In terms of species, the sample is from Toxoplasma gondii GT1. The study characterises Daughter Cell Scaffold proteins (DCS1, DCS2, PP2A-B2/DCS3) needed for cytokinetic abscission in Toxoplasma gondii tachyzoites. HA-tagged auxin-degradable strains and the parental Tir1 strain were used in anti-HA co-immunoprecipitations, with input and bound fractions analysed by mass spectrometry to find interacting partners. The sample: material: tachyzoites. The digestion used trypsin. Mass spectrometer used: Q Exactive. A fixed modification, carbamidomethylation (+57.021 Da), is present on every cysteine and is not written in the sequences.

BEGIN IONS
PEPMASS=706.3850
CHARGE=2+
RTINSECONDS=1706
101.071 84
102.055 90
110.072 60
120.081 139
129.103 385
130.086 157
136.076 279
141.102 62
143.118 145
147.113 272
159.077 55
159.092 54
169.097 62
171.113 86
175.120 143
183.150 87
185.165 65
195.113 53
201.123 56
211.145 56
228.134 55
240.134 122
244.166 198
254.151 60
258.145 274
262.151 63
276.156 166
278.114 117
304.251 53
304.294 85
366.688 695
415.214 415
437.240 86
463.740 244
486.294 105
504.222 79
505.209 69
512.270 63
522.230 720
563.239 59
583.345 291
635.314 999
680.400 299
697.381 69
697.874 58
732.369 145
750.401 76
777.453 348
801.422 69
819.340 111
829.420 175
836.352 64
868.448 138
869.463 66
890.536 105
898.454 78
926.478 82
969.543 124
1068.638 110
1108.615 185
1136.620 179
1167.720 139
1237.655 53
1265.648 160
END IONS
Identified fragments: y1 = 147.113 | y2 = 276.156 | y4 = 486.294 | y5 = 583.345 | y6 = 680.400 | y7 = 777.453 | y8 = 890.536 | b4 = 522.230 | b5 = 635.314 | b6 = 732.369 | b6²⁺ = 366.688 | b7 = 829.420 | b7²⁺ = 415.214 | b8 = 926.478 | b8²⁺ = 463.740 | b9²⁺ = 512.270 | b10 = 1136.620 | b11 = 1265.648 | y1-H2O = 129.103 | y1-NH3 = 130.086 | y2-H2O = 258.145 | y11-H2O = 1237.655 | b4-H2O = 504.222 | b4-NH3 = 505.209 | a7 = 801.422 | a10 = 1108.615 | p-H2O²⁺ = 697.381 | p-NH3²⁺ = 697.874 | internal IP-CO = 183.150 | internal PP = 195.113 | internal IP = 211.145 | internal PPLE = 437.240 | imm. E = 102.055 | imm. Y = 136.076
Proposed sequence: RSYDIPPPPLEK 99%
Molecular formula: C65H102N16O19 | Theoretical neutral mass: 1410.7507 Da | Mass error: +3.3 ppm | Matched intensity: 73% | Protein match: Phosphoglycerate mutase (TGGT1_297060, S7UKZ1) | Location: 206-217 | Protein's organism: Toxoplasma gondii | Observed mass: 1410.755 Da